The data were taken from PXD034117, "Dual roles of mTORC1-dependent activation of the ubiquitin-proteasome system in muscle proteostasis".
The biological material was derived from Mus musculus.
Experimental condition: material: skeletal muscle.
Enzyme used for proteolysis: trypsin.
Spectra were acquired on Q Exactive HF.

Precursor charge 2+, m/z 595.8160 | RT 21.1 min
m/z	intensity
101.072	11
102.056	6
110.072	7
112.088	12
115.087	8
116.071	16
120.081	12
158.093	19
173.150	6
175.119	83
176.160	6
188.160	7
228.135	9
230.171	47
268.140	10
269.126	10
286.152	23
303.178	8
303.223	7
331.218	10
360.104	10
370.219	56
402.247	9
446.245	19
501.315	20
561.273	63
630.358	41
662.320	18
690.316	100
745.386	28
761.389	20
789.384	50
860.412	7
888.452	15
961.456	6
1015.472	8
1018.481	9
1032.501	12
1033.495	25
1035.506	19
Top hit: (tmt)-TDDEVVQR
Probability: 99%
Share of listed intensity explained: 75%
Bond coverage: 7 of 7
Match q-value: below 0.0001
Stretches of unproven order: none
What each peak is: {"101.072": "Imm-Q", "102.056": "Imm-E", "112.088": "Imm-R-NH3", "158.093": "y1-NH3", "175.119": "y1", "228.135": "int. VQ", "230.171": "tag ion", "286.152": "y2-NH3", "303.178": "y2", "303.223": "a1", "331.218": "b1", "360.104": "int. DDE", "402.247": "y3", "446.245": "b2", "501.315": "y4", "561.273": "b3", "630.358": "y5", "662.320": "a4", "690.316": "b4", "745.386": "y6", "761.389": "a5", "789.384": "b5", "860.412": "y7", "888.452": "b6"}